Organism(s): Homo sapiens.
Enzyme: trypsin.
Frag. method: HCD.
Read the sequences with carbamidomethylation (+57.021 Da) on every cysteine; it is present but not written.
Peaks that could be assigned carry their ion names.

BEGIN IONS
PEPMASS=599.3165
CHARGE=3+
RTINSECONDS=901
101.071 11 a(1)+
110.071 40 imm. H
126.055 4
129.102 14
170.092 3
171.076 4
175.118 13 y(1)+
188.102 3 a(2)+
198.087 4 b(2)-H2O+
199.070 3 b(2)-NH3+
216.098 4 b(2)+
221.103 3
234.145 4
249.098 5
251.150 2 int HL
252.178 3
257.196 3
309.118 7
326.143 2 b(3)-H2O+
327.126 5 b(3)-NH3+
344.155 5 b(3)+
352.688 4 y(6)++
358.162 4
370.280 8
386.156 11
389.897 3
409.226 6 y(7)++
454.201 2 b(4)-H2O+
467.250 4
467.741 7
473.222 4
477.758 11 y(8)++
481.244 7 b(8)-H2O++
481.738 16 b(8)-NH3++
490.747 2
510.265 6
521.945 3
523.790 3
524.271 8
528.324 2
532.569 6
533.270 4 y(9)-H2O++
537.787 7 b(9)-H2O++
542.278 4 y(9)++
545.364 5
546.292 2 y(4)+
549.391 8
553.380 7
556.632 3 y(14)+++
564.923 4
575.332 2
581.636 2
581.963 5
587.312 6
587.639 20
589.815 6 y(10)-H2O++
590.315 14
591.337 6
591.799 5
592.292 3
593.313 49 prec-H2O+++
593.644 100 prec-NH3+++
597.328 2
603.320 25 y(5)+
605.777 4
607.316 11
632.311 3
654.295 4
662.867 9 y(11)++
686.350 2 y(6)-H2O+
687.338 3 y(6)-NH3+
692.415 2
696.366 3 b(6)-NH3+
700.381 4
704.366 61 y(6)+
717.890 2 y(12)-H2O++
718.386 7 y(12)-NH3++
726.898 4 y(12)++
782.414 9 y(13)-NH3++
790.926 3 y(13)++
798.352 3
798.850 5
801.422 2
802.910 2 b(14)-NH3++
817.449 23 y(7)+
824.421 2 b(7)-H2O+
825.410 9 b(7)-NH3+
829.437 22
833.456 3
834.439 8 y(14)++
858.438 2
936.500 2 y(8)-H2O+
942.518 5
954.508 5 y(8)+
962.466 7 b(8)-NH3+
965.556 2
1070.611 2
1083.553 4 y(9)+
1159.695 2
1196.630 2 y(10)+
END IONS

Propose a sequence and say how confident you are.
QSQQKLEHLTGNKER
Estimated probability: 99%
Not ruled out: none found
Probably co-isolated: KKIPQQLESK/2 at m/z 599.86, with y(2)+ 234.145, b(2)+ 257.196, b(3)+ 370.280, y(7)+ 829.437, y(8)+ 942.518, y(9)+ 1070.611